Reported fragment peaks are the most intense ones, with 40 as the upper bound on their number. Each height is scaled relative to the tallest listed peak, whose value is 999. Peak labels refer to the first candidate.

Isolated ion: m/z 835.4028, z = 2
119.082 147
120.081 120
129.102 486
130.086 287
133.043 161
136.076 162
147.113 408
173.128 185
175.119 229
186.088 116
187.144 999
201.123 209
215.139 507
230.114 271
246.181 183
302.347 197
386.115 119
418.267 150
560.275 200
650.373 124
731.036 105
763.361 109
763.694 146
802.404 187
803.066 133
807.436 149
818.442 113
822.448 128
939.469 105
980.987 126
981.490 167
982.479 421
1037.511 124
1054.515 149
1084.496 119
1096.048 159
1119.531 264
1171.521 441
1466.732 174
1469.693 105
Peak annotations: {"175.119": "y1", "1084.496": "y9", "1171.521": "y10", "1469.693": "y13", "201.123": "b2", "173.128": "a2", "136.076": "Imm-Y"}
Proposed peptide: TVANISDEYTQVSSR [90%]
PTMs: none
Theoretical neutral mass: 1668.7955 Da
Precursor error: -2.7 ppm
Share of listed intensity explained: 17%
Bonds covered: 4 of 14
Measured neutral mass: 1668.791 Da
Order taken from the database: T1-V2, A3-I5, D7-S14

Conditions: Sample origin: Giardia duodenalis assemblage B. Experimental condition: strain: WBC6; material: trophozoites; genotype: wild type (untransfected); medium: modified TYI-S-33. Proteins were digested with trypsin. Spectra from Q Exactive HF, fragmentation method HCD.